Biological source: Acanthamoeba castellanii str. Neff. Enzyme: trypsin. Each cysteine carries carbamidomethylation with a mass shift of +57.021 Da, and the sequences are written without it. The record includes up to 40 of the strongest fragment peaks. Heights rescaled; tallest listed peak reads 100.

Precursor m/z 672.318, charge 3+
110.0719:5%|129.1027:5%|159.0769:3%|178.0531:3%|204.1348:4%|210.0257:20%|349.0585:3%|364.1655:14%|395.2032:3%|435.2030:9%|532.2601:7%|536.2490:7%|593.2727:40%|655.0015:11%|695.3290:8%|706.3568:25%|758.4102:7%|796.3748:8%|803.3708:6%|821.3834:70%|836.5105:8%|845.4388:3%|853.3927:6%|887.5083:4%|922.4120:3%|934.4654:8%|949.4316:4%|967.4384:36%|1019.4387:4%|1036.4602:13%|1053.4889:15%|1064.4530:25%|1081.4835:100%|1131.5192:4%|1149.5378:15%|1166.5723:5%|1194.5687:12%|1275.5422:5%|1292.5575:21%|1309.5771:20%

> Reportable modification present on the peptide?
No reportable modification.

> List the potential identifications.
TGVHHYTGNNIDLGTACGK
Confidence in the match: firm, 99%
Lower-ranked matches: n/a

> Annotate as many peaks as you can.
b10 = 1081.4835 | y8 = 821.3834 | y6 = 593.2727 | b9 = 967.4384 | y7 = 706.3568 | b10-NH3 = 1064.4530 | b12-NH3 = 1292.5575 | a10 = 1053.4889 | y3 = 364.1655 | b11 = 1194.5687 | y4 = 435.2030 | b7 = 796.3748 | b6 = 695.3290 | y9 = 934.4654 | y5 = 536.2490 | b5 = 532.2601 | y8-H2O = 803.3708 | b8 = 853.3927 | a11 = 1166.5723 | imm(H) = 110.0719 | y1-H2O = 129.1027 | b9-H2O = 949.4316 | y2 = 204.1348 | b4 = 395.2032 | b2 = 159.0769

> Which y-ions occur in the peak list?
y2, y3, y4, y5, y6, y7, y8 and y9.

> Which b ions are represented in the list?
b2, b4, b5, b6, b7, b8, b9, b10 and b11.